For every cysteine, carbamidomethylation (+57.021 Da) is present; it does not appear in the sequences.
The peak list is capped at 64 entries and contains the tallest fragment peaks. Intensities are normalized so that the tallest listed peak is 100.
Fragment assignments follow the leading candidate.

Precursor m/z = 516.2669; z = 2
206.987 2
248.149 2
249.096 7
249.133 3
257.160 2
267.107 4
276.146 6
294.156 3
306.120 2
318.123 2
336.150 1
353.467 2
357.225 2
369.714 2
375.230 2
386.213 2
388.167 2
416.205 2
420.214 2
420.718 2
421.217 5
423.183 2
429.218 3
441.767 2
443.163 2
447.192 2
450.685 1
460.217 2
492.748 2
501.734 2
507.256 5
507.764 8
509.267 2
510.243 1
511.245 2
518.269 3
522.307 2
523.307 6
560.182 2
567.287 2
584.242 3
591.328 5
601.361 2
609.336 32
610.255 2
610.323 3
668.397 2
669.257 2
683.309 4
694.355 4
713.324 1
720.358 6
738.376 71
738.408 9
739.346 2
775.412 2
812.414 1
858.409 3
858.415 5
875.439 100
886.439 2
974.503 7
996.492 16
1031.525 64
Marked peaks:
- y3, 375.230
- y4, 522.307
- y5, 609.336
- y6, 738.376
- y7, 875.439
- y8, 974.503
- b3, 294.156
- b8++, 429.218
- y2-NH3, 257.160
- y3-H2O, 357.225
- y5-H2O, 591.328
- y6-H2O, 720.358
- y7-NH3, 858.409
- b3-H2O, 276.146
- parent-H2O++, 507.256
- parent, 1031.525
- int. HE-H2O, 249.096
- int. HE, 267.107
Putative peptide: GVHESFTVR
Match confidence: almost certain, 99%
Molecular formula: C45H70N14O14
Monoisotopic mass: 1030.5196 Da
Precursor mass error: -0.3 ppm
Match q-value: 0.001
Cleavage: one end was not made by the enzyme
Residues whose order the peaks leave open: T7-V8

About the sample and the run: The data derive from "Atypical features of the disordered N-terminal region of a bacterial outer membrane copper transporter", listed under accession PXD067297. The sample analysed here came from Caulobacter vibrioides NA1000. Sample details: strain: NA1000; medium: PYE. Protease for the digest: trypsin. The experiment used timsTOF Pro as its mass spectrometer.